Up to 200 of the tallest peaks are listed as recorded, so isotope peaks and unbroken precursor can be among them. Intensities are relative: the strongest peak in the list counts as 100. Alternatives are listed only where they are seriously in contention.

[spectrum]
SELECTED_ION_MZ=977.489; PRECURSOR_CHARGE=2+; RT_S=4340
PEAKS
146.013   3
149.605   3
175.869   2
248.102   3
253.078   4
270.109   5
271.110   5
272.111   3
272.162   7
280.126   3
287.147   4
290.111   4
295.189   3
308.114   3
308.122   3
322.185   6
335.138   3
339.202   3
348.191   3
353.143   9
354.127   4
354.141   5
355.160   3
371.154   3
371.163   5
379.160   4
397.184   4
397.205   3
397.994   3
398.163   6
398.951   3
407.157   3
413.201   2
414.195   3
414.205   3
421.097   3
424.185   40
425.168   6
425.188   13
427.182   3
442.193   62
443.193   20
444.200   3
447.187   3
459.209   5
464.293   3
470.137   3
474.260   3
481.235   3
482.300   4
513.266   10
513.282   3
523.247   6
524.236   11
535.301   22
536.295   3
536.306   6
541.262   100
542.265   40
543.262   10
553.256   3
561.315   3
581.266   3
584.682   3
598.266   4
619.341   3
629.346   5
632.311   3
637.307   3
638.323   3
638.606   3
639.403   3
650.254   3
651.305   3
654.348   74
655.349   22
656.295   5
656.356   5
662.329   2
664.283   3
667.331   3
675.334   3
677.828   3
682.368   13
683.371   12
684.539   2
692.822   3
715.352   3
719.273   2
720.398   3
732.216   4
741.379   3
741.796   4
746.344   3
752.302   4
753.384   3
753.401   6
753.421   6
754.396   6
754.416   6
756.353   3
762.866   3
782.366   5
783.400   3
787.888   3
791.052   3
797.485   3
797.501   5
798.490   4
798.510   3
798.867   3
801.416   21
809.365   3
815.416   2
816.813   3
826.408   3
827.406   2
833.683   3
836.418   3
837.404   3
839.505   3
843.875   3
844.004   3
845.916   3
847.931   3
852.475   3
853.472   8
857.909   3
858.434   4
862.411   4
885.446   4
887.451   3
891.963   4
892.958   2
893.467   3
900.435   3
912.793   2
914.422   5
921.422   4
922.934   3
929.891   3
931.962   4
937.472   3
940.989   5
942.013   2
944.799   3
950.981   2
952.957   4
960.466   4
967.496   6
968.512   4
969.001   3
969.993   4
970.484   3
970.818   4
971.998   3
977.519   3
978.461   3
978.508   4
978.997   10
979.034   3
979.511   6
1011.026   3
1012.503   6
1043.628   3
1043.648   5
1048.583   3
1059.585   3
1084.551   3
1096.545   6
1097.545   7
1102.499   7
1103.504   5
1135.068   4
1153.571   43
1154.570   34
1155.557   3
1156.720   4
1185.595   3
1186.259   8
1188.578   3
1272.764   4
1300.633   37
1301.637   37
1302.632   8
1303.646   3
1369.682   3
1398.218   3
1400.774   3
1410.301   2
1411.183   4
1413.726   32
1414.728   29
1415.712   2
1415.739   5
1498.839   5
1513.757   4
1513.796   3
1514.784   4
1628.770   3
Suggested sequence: [Carbamidomethyl]-DPTAVIFGEDVAFGGVFR
Assignment confidence: 70%
Precursor neutral mass: 1952.963 Da
Matched peaks:
* 270.109 = b2
* 272.162 = TAV internal
* 322.185 = y2
* 353.143 = b3-H2O
* 371.154 = b3
* 424.185 = b4-H2O
* 425.188 = b4-H2O iso1
* 442.193 = b4
* 443.193 = b4 iso1
* 444.200 = b4 iso2
* 482.300 = PTAVI internal
* 513.266 = a5
* 523.247 = b5-H2O
* 535.301 = y5
* 536.306 = y5 iso1
* 541.262 = b5
* 542.265 = b5 iso1
* 654.348 = b6
* 655.349 = b6 iso1
* 656.356 = b6 iso2
* 682.368 = y6
* 683.371 = y6 iso1
* 753.401 = y7
* 783.400 = b7-H2O
* 801.416 = b7
* 852.475 = y8
* 858.434 = b8
* 967.496 = y9
* 1096.545 = y10
* 1097.545 = y10 iso1
* 1102.499 = b10
* 1103.504 = b10 iso1
* 1153.571 = y11
* 1154.570 = y11 iso1
* 1300.633 = y12
* 1301.637 = y12 iso1
* 1302.632 = y12 iso2
* 1303.646 = y12 iso3
* 1413.726 = y13
* 1414.728 = y13 iso1
* 1415.739 = y13 iso2

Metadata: organism=Homo sapiens. Sample conditions: strain: FreeStyle 293-F; material: cells; treatment: biotinylated GCGR antagonist; dose: 1 µM; time: 10 min. Enzymatic digestion was performed using trypsin.